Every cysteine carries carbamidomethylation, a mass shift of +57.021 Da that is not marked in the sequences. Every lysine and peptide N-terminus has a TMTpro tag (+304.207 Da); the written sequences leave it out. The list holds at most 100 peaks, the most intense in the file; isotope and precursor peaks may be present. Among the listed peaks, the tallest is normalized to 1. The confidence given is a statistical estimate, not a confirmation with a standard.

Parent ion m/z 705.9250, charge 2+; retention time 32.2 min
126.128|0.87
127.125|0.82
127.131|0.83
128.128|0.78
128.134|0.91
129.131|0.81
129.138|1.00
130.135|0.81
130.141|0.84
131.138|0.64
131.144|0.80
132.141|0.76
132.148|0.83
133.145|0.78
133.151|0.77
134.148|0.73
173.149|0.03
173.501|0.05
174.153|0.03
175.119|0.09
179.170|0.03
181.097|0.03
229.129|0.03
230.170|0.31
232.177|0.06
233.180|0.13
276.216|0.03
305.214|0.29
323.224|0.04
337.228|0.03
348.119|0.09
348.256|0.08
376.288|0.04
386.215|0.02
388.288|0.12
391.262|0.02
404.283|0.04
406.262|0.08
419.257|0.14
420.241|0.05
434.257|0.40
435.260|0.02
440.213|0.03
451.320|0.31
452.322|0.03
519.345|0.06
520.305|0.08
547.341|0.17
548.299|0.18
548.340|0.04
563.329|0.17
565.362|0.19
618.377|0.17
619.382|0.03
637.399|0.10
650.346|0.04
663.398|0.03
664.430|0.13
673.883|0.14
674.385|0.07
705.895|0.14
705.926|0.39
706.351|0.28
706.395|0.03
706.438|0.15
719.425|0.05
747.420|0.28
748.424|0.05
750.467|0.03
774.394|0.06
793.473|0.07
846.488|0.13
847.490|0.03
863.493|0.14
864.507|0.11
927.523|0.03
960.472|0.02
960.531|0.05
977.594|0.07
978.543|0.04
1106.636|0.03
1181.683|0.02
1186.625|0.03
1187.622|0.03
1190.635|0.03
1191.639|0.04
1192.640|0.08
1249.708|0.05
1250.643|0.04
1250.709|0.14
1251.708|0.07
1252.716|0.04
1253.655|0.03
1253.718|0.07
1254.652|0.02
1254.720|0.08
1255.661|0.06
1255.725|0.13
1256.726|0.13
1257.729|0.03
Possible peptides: {"EIAEVNK": "98%"}
Formula: C50[13C]14H109N11[15N]4O19
Mass error: -1.5 ppm
Share of listed intensity explained: 78%
Backbone bonds with an ion: 6 of 6
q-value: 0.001
Source protein: Mediator of RNA polymerase II transcription subunit 30 (Med30, A6HRF0)
Location: 141-147
Stretches of unproven order: none
What each peak is:
451.320 y1
565.362 y2
664.430 y3
793.473 y4
977.594 y6
434.257 b1
547.341 b2
618.377 b3
747.420 b4
846.488 b5
960.531 b6
406.262 a1
519.345 a2
719.425 a4
705.926 p^2
305.214 tag ion
126.128 tag reporter
127.125 tag reporter
127.131 tag reporter
128.128 tag reporter
128.134 tag reporter
129.131 tag reporter
129.138 tag reporter
130.135 tag reporter
130.141 tag reporter
131.138 tag reporter
131.144 tag reporter
132.141 tag reporter
132.148 tag reporter
133.145 tag reporter
133.151 tag reporter
134.148 tag reporter
435.260 b1 iso1
452.322 y1 iso1
548.340 b2 iso1
619.382 b3 iso1
748.424 b4 iso1
847.490 b5 iso1

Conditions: The material is from Rattus norvegicus. Sample details: material: whole brain. Digestion protease: trypsin. How were the spectra acquired? On Orbitrap Fusion, using HCD.